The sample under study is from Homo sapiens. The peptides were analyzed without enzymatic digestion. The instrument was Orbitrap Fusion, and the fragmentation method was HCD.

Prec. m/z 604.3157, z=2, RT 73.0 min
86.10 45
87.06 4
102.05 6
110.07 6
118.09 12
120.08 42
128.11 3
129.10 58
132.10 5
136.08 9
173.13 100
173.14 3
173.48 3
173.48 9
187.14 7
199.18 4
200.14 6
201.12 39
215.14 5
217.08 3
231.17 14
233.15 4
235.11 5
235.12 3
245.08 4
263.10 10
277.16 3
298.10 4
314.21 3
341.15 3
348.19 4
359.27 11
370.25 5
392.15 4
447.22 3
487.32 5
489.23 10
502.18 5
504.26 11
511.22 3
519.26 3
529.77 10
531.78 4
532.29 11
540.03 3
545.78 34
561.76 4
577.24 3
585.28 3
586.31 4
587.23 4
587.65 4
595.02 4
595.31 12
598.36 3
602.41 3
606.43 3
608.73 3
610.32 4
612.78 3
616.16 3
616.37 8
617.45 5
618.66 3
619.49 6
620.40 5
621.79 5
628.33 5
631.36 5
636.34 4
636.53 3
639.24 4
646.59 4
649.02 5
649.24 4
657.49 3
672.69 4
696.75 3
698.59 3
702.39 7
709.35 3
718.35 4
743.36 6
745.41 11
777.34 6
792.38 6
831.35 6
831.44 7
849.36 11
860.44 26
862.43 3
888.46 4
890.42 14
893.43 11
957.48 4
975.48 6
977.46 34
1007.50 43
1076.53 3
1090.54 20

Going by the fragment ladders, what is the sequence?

Neutral precursor mass: 1206.617 Da, from m/z 604.3157 at charge 2+.

y ions in order from the C-terminus, measured from water plus a proton (19.018):
y1 118.09: +99.07 = V
y2 231.17: +113.08 = L/I
y3 359.27: +128.10 = K
y? 487.32: +128.05 = possibly Q, or A + G
y? 616.37: +129.05 = E
y? 745.41: +129.04 = E
y? 860.44: +115.03 = D
y? 1007.50: +147.06 = F
What is left from the last y ion to MH+: 200.12 = possibly L/I + S, or T + V

The b series goes from the N-terminus, and its starting value is a proton (1.007):
b2 201.12: +200.11 = possibly L/I + S, or T + V
b3 348.19: +147.07 = F
b? 849.36: +501.17 = an open gap
b? 977.46: +128.10 = K
b? 1090.54: +113.08 = L/I
End of the b ladder to MH+ - H2O: 99.07 = V

That gives [200.11]FDEE[128.05]KLV; these steps do not settle the rest. L = Leu or Ile.

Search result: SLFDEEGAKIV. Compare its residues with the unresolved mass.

- SL: calculated 200.116, observed 200.11
- GA: calculated 128.059, observed 128.05
Peptide mass: 1206.613 Da (calculated).

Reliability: confident, 99%
Annotation:
m/z 86.10: imm(L/I)
m/z 102.05: imm(E)
m/z 118.09: y1
m/z 120.08: imm(F)
m/z 173.13: a2
m/z 200.14: internal AK
m/z 201.12: b2
m/z 217.08: internal DE-28
m/z 231.17: y2
m/z 235.11: internal FD-28
m/z 245.08: internal DE
m/z 263.10: internal FD
m/z 348.19: b3
m/z 359.27: y3
m/z 370.25: internal GAKI
m/z 392.15: internal FDE
m/z 487.32: y5
m/z 489.23: b9(2+)
m/z 504.26: y9(2+)
m/z 545.78: b10(2+)
m/z 595.31: p-18(2+)
m/z 598.36: y6-18
m/z 616.37: y6
m/z 745.41: y7
m/z 831.35: b8-18
m/z 849.36: b8
m/z 860.44: y8
m/z 977.46: b9
m/z 1007.50: y9
m/z 1090.54: b10